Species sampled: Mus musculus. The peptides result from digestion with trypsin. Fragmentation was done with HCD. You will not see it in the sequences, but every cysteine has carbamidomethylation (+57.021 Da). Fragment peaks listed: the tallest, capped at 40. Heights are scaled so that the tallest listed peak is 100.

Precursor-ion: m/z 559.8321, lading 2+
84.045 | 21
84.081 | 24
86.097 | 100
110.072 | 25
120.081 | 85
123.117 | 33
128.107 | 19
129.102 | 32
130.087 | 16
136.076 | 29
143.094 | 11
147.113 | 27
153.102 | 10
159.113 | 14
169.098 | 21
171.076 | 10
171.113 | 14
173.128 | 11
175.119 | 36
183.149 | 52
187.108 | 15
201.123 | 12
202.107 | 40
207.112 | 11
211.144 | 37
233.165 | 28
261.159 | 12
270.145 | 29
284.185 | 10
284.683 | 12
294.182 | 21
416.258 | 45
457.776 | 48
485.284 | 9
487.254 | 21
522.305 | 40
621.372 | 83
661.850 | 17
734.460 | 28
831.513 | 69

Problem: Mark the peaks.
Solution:
- 175.119: y1 +R
- 522.305: y4 +SFI
- 621.372: y5 +V
- 734.460: y6 +I
- 831.513: y7 +P
- 416.258: y7++
- 187.108: b2 +VS
- 457.776: y8-H2O++
- 169.098: b2-H2O
- 270.145: b3-H2O
- 159.113: a2
- 183.149: internal PI-CO
- 211.144: internal PI
- 233.165: internal FI-CO
- 261.159: internal FI
- 86.097: Imm-L/I
- 120.081: Imm-F

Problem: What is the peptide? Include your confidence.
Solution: VSTPIVSFIR
Probability: 0.99

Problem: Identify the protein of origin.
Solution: Interferon-induced very large GTPase 1 (Gvin1, Q80SU7), residues 1053 to 1062.